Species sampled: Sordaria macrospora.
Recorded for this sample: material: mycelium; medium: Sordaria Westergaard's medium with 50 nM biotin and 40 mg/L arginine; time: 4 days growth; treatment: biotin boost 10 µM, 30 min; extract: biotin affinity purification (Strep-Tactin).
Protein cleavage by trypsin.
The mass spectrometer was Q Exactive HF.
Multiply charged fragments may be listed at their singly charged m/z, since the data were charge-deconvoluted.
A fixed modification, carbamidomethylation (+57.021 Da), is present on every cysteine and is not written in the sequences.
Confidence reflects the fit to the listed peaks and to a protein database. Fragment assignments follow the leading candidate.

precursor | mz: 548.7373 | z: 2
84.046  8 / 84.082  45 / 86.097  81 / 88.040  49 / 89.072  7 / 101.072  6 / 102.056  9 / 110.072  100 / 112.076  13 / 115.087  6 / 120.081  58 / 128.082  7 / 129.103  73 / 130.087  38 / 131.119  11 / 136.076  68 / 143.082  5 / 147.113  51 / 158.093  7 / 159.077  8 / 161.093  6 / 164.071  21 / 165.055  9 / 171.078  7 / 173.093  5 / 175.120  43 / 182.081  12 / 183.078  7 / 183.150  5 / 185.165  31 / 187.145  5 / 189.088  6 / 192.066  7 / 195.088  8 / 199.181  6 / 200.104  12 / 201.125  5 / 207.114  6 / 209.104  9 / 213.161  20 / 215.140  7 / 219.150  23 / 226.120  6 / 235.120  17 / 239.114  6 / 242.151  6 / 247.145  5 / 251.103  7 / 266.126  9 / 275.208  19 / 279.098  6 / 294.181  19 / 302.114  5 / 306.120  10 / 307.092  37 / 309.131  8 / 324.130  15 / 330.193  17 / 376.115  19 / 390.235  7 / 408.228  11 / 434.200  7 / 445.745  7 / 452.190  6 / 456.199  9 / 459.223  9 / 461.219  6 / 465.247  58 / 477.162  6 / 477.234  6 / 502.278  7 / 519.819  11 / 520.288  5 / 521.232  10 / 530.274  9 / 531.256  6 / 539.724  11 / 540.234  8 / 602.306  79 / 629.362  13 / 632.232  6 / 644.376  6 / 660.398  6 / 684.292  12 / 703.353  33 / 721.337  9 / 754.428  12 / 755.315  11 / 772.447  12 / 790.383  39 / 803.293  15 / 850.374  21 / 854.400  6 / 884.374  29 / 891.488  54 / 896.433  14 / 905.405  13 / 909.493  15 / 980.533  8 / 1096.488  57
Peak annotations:
y1 147.113
y2 294.181
y3 408.228
y4 465.247
y5 602.306
y6 703.353
y7 790.383
y8 905.405
b1 192.066
b2 307.092
b5 632.232
b7 803.293
y1-H2O 129.103
y1-NH3 130.087
b3-H2O 376.115
b4-H2O 477.162
a1 164.071
a2 279.098
int(HGN) 309.131
int(HGNF) 456.199
K-NH3 immonium 84.082
D immonium 88.040
H immonium 110.072
F immonium 120.081
Y immonium 136.076
Putative IDs:
1. [Formyl]-YDSTHGNFK (confidence 90%)
Modifications: formylation on the N-terminus; Elemental formula: C48H65N13O17; Error: -1.9 ppm; Explained intensity: 48%; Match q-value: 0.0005; Protein match: Glyceraldehyde-3-phosphate dehydrogenase (GPD, Q8WZN0); Protein positions: 48-56; Taxon: Sordaria macrospora; Stretches of unproven order: none